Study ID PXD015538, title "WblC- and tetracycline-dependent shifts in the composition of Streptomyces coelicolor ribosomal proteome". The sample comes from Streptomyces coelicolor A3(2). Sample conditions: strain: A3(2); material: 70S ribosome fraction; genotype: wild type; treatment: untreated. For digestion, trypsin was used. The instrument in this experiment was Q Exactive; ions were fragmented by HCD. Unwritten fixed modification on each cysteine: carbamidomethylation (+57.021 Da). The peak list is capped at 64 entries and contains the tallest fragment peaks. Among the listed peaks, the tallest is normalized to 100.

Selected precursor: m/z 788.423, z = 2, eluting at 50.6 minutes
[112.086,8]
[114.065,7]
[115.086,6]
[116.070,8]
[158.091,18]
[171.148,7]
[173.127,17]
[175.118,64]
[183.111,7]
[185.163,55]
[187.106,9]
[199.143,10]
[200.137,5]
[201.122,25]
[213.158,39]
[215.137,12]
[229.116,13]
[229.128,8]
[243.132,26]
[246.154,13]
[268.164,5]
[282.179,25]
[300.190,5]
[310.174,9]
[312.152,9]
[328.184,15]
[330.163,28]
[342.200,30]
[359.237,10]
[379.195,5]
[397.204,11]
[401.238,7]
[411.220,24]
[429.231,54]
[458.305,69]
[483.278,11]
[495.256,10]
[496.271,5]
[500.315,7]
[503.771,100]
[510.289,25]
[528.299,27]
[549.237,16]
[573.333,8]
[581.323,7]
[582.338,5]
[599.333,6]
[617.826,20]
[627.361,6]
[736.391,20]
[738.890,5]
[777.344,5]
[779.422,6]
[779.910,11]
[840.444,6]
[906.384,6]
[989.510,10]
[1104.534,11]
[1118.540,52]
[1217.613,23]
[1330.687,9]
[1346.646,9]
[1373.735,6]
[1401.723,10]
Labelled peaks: 175.118 -> y1, 246.154 -> y2, 359.237 -> y3, 458.305 -> y4, 573.333 -> y5, 736.391 -> y6, 503.771 -> y8²⁺, 617.826 -> y10²⁺, 738.890 -> y12²⁺, 213.158 -> b2, 342.200 -> b3, 840.444 -> b7, 1118.540 -> b9, 1217.613 -> b10, 1330.687 -> b11, 1401.723 -> b12, 158.091 -> y1-NH3, 229.128 -> y2-NH3, 989.510 -> y8-NH3, 495.256 -> y8-NH3²⁺, 1104.534 -> y9-NH3, 1346.646 -> y11-NH3, 185.163 -> a2, 1373.735 -> a12, 779.422 -> parent-H2O²⁺, 779.910 -> parent-NH3²⁺, 201.122 -> internal-LD-CO, 215.137 -> internal-LE-CO, 229.116 -> internal-LD, 243.132 -> internal-LE, 328.184 -> internal-DVI, 549.237 -> internal-DNRY, 112.086 -> imm R-NH3
Potential peptides:
1) VLELDNRYDVIAR (secure)
PTMs: none
Formula: C69H114N20O22
Intensity explained: 67%
Precursor neutral mass: 1574.831 Da